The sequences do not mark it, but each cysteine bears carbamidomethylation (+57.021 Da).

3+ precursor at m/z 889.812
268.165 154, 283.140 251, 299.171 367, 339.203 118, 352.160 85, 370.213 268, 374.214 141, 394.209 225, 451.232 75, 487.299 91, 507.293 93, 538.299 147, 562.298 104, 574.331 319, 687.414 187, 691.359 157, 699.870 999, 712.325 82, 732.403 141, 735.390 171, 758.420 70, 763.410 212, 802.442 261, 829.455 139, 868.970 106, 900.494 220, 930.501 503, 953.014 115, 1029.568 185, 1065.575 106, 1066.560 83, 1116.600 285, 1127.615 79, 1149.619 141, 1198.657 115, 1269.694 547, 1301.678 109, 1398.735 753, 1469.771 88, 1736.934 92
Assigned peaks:
ion	m/z
int VAP	268.17
int PGQ	283.14
b3	299.17
int VAPA	339.20
y3	374.21
int PAPQ	394.21
y4	487.30
int PAPVAA	507.29
b6	538.30
int PAPQPA	562.30
y5	574.33
y6	687.41
y13-NH3++	691.36
y13++	699.87
y14++	735.39
b8	763.41
y7	802.44
y17++	868.97
y8	930.50
y19++	953.01
y9	1029.57
y21++	1065.58
y10	1116.60
b12	1127.62
y23++	1149.62
b13	1198.66
b14	1269.69
y12	1301.68
y13	1398.74
y14	1469.77
y17	1736.93
Ranked matches:
#1 AQVAPAPQPAPVAAPGQSVQDISLQAR (high, 99%)
Theoretical neutral mass: 2666.4140 Da
Explained intensity: 86%
Bond coverage: 17 of 26
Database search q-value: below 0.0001
Protein: oxoglutarate dehydrogenase (succinyl-transferring) (sucA, Q1CZK3)
Taxon: Myxococcus xanthus
Neutral mass: 2666.414 Da
Order not fixed by the main ion series: A1-V3, P5-A6, P7-Q8, P9-A10, P11-V12, G16-Q17, Q25-R27

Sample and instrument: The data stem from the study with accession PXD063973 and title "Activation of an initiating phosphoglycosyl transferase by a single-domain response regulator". Sample organism: Myxococcus xanthus DK 1622. Sample conditions: strain: DK1622 background; material: cells. Cleaved with trypsin. Acquisition: HCD on Orbitrap Exploris 480.